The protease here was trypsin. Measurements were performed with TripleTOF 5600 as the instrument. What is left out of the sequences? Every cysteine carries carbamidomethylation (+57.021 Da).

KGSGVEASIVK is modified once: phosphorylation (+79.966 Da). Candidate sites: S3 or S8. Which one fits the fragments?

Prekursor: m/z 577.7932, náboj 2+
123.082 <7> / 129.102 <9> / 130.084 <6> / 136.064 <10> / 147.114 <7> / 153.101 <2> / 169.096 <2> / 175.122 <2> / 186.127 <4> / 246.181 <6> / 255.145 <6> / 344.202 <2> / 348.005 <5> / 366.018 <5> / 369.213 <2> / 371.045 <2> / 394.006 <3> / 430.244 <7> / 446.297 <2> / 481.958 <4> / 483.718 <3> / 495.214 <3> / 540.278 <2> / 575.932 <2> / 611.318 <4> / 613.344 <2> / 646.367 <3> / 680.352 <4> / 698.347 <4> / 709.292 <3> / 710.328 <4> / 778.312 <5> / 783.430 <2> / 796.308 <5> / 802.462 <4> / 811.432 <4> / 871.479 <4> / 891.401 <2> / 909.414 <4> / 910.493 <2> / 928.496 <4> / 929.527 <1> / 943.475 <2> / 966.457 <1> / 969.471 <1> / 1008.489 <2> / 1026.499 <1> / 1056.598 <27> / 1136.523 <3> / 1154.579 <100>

S3 fits y6 at 646.367, b7 at 709.292 and y8 at 802.462; the alternative, S8, fails to. Modification site S3, peptide KGS(+79.97)GVEASIVK.

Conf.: 0.99
Matched peaks:
129.102: y1-H2O
130.084: y1-NH3
147.114: y1
169.096: b2-NH3
186.127: b2
246.181: y2
255.145: b3-H3PO4
446.297: y4
540.278: b6-H3PO4
611.318: b7-H3PO4
646.367: y6
698.347: b8-H3PO4
709.292: b7
778.312: b8-H2O
796.308: b8
802.462: y8
811.432: b9-H3PO4
871.479: y9-H3PO4
891.401: b9-H2O
909.414: b9
910.493: b10-H3PO4
928.496: y10-H3PO4
969.471: y9
1008.489: b10
1026.499: y10
1154.579: precursor